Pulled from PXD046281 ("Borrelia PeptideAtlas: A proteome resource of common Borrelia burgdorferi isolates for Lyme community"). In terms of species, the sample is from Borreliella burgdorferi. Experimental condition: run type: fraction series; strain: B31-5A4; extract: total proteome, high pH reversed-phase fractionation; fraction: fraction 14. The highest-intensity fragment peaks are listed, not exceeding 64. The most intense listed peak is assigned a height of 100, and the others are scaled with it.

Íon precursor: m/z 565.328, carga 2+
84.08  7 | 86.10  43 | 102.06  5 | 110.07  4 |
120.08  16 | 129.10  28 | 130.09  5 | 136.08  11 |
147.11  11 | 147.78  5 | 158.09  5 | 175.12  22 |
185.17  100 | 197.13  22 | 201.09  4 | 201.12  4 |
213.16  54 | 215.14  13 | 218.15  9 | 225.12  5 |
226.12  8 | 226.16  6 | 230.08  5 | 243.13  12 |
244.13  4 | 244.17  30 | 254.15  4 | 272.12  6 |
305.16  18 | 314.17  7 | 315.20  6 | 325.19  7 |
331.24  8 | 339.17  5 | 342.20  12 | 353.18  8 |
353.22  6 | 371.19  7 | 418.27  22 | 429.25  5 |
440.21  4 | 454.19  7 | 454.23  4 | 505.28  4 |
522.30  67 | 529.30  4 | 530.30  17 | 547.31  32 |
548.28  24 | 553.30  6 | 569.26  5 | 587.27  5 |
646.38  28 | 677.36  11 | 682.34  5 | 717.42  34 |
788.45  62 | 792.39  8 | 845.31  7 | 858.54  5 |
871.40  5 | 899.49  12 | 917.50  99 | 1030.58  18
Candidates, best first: not identified
Precursor neutral mass: 1128.641 Da